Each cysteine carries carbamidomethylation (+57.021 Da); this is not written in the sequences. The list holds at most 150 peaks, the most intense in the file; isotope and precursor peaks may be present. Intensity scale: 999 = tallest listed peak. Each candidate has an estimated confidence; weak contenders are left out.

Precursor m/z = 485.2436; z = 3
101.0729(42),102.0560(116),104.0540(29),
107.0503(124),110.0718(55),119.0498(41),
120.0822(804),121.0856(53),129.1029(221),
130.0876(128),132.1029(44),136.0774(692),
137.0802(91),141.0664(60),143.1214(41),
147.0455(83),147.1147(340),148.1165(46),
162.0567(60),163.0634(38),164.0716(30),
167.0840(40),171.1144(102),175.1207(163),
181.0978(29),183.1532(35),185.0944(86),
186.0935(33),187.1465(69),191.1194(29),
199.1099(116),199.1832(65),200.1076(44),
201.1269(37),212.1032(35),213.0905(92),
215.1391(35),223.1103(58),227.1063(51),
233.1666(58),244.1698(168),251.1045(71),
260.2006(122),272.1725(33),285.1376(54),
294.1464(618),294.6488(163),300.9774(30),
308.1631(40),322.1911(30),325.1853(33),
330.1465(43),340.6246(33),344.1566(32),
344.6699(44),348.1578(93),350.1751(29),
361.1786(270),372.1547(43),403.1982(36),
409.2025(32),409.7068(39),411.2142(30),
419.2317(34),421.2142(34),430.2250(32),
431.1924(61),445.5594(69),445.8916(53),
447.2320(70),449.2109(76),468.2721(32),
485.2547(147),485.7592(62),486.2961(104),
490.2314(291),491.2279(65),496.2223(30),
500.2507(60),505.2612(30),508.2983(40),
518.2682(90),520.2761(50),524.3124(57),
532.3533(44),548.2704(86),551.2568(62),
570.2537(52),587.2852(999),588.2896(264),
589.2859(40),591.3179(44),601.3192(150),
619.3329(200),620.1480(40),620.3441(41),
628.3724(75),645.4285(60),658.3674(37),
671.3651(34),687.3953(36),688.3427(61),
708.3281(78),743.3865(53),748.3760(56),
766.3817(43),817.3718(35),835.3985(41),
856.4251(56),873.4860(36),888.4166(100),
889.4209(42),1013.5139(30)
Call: TPSYVAFTPEGER
Est. probability: 99%
PTMs: none
Monoisotopic mass: 1452.6885 Da
Intensity explained: 55%
Cleavages seen: 9 of 12
Protein's organism: Homo sapiens
Peptide ends: one end was not made by the enzyme
Residues whose order the peaks leave open: T1-P2, S3-Y4, G11-E12
Explained peaks: immonium E 102.0560 | immonium F 120.0822 | immonium F isotope 121.0856 | immonium Y 136.0774 | immonium Y isotope 137.0802 | int(PS-H2O) 167.0840 | a2 171.1144 | y1 175.1207 | y3++ 181.0978 | int(PS) 185.0944 | b2 199.1099 | int(SY-CO) 223.1103 | int(PE) 227.1063 | int(SY) 251.1045 | y5-H2O++ 285.1376 | y5++ 294.1464 | y5++ isotope 294.6488 | int(PSY-H2O) 330.1465 | y3-NH3 344.1566 | y6++ 344.6699 | int(PSY) 348.1578 | int(SYV) 350.1751 | y7-H2O++ 409.2025 | int(VAFT) 419.2317 | a4 421.2142 | b4-H2O 431.1924 | int(PSYV) 447.2320 | b4 449.2109 | y4 490.2314 | int(PSYVA) 518.2682 | b5 548.2704 | y5-NH3 570.2537 | y5 587.2852 | y5 isotope 588.2896 | y6 688.3427 | b7-H2O 748.3760 | b7 766.3817 | y7 835.3985 | y8-H2O 888.4166 | y8-H2O isotope 889.4209

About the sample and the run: The sample derives from Homo sapiens. Sample details: strain: HK-2; material: cells; treatment: sodium oxalate. Protease used: trypsin. For these measurements the instrument was Q Exactive and fragmentation was done by HCD.